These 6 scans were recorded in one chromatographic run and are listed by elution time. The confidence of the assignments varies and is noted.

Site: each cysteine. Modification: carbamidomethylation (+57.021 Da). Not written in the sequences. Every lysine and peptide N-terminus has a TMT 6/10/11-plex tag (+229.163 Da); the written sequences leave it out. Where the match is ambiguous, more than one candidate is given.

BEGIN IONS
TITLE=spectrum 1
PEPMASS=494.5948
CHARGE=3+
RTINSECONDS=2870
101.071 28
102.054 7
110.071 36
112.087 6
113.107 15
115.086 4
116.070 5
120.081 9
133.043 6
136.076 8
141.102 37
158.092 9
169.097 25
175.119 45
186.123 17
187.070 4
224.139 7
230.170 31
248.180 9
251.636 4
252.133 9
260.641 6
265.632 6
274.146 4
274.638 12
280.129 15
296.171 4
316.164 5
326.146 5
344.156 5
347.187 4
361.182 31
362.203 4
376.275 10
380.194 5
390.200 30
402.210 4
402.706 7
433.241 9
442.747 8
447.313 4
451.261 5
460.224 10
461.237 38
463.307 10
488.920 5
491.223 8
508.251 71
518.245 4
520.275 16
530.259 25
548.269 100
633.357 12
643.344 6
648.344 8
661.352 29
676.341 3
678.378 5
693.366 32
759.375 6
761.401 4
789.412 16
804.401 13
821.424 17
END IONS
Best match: no peptide assigned

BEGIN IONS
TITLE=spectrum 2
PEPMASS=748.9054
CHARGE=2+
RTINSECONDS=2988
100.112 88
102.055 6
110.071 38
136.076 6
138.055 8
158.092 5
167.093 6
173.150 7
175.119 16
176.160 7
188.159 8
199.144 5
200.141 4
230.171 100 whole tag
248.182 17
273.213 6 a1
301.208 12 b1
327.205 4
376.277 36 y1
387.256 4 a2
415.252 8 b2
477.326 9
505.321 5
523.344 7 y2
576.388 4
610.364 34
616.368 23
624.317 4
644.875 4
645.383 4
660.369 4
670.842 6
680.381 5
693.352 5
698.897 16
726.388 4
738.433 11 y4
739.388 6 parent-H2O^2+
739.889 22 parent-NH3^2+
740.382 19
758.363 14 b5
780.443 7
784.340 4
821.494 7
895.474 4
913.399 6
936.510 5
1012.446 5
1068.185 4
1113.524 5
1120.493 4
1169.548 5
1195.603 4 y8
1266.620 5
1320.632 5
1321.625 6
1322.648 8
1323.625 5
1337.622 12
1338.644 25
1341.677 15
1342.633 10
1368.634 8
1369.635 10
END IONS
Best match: ANNNDNTFK isolated at M+1 - strong, 90%
Mods: only the fixed ones

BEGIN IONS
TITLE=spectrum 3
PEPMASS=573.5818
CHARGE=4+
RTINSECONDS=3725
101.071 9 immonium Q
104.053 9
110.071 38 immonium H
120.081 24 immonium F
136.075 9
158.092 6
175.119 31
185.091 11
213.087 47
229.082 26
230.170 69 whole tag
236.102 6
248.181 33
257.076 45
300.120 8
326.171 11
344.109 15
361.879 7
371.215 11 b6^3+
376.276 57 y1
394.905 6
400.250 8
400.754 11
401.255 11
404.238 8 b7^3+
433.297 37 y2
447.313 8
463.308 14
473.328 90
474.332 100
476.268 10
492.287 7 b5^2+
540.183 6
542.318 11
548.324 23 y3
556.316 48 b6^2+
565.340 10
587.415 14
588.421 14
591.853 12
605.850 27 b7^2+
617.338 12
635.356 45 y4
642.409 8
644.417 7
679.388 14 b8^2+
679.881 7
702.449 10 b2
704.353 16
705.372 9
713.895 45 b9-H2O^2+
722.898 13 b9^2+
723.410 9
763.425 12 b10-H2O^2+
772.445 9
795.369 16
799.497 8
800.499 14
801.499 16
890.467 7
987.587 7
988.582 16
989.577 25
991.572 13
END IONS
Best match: KDHSGQVFSVISN(+0.98)GK - very strong, 99%
Mods: deamidation on N13

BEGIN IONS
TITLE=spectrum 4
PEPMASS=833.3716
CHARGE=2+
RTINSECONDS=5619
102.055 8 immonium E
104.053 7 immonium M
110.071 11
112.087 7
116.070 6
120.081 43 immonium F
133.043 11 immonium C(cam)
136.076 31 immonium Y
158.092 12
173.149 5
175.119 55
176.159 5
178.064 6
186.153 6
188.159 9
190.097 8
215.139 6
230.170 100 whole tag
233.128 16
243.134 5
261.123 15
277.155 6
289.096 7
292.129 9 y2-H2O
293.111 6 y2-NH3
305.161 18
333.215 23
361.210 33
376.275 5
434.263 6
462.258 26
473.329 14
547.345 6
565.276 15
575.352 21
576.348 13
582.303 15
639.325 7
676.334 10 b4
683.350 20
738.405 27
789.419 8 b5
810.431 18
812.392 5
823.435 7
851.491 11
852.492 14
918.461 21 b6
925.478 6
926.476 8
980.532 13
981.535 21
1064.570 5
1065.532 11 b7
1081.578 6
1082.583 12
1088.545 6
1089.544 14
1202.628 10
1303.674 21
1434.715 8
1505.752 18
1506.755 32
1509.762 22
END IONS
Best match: TEDTIEFMCQY - weak, 60%

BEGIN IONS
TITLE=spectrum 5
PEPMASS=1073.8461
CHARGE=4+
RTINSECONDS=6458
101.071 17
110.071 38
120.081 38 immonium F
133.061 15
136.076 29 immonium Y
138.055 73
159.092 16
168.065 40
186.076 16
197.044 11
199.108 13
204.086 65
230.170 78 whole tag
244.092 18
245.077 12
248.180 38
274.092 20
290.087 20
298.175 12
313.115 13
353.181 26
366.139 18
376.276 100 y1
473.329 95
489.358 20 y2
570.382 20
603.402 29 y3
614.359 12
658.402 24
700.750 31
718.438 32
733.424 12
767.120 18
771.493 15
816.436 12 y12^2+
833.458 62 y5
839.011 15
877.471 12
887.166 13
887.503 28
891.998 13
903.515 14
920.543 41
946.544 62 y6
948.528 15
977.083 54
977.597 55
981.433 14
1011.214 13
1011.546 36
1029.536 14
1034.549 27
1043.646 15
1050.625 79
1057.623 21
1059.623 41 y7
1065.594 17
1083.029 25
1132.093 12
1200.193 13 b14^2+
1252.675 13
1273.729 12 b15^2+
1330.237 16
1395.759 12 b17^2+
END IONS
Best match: LKDVDKEFYLFP(+15.99)TVFDENESLLLDDNIK - very weak, 30%

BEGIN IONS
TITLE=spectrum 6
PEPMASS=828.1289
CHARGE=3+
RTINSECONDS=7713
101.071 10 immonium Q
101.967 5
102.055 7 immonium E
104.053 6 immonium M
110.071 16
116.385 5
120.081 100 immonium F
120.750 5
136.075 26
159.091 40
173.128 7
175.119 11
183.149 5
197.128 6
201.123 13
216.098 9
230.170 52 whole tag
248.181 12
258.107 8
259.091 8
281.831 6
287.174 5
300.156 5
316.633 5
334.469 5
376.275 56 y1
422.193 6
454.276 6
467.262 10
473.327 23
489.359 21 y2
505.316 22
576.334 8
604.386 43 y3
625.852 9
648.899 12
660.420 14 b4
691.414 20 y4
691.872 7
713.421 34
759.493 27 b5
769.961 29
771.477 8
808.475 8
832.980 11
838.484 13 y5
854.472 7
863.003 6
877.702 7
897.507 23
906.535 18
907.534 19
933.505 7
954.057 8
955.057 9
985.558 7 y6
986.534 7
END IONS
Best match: LGLFVFSQEM(+15.99)VFFSDLK isolated at M+1 - strong, 90%
Mods: oxidation on M10

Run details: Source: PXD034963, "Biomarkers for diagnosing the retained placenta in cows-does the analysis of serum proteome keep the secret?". The sample comes from Bos taurus. The study asked whether the serum proteome of dairy cows reveals biomarkers of retained placenta. Serum collected 12-24 h after calving from 9 cows with retained placenta and 6 with physiologic puerperium was compared by TMT-labelled LC-MS/MS, with each run holding five samples plus a pooled internal standard. Experimental condition: material: serum; time: 12-24 h after calving; mixed groups: retained placenta and physiologic puerperium samples plus pooled internal standard. Proteolytic enzyme: trypsin. MS instrument: Q Exactive.